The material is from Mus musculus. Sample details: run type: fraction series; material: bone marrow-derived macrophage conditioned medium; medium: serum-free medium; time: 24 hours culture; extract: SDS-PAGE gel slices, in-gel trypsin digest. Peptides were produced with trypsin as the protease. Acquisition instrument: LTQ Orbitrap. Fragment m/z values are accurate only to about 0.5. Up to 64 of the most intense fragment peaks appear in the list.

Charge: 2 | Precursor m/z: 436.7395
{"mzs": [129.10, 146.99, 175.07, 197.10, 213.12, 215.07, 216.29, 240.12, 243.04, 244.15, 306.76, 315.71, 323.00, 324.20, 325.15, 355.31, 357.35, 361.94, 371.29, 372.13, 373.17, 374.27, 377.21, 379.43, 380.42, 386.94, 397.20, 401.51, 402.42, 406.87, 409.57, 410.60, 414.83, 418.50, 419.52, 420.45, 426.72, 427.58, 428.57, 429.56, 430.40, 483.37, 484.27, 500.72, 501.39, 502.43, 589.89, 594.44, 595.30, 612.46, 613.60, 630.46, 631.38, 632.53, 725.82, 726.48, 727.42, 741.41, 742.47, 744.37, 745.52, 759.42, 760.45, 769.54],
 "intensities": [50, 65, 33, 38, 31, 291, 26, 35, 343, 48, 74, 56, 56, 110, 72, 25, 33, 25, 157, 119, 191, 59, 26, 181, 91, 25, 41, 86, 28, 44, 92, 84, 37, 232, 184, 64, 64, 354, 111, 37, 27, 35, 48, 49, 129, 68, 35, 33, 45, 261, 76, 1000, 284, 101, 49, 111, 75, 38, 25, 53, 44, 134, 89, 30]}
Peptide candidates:
* LEEKPEK [fair, 75%]
Annotation:
ion	m/z
y5	630.46
prec-H2O(2+)	427.58
b2	243.04
a2	215.07
y5 13C	631.38
y5-H2O	612.46
y3	373.17
y6	759.42
y4	501.39
b6	726.48
y5-H2O 13C	613.60
y1	146.99
y3 13C	374.27
y1-H2O	129.10
y4-NH3	484.27
y6-H2O	741.41